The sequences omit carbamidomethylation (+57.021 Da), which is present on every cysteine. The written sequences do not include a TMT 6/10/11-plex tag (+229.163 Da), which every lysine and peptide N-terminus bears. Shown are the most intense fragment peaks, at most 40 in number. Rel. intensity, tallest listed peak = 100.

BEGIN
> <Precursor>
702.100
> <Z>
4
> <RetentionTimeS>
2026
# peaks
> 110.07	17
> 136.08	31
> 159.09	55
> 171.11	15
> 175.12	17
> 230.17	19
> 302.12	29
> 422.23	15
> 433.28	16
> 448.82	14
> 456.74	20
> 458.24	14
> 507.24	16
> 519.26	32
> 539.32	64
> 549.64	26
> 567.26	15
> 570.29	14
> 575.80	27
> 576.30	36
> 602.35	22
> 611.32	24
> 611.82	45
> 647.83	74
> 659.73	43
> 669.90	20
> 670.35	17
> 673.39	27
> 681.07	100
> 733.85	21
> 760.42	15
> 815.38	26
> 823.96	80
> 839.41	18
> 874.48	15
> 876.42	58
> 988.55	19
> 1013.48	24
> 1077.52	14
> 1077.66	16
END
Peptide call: IMQASTSEVYGDPAIHPQPESYR, highly likely, 90%
Modified residues: only the fixed ones
Monoisotopic mass: 2804.3642 Da
Bonds covered: 9 of 22
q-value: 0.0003
Protein match: UDP-glucuronate decarboxylase (DQK91_06120, A0A6P1ZI53)
Precursor neutral mass: 2804.371 Da
Identified fragments:
m/z 110.07: immonium H
m/z 136.08: immonium Y
m/z 175.12: y1
m/z 230.17: cleaved tag
m/z 507.24: y8^2
m/z 602.35: b3
m/z 647.83: y11^2
m/z 673.39: b4
m/z 733.85: y13^2
m/z 760.42: b5
m/z 815.38: y14^2
m/z 876.42: y7
m/z 1013.48: y8

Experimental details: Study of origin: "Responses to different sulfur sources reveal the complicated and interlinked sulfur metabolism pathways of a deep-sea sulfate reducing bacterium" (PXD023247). organism=Oceanidesulfovibrio marinus. The sample was digested using trypsin. Spectra were recorded on Q Exactive Plus using HCD fragmentation.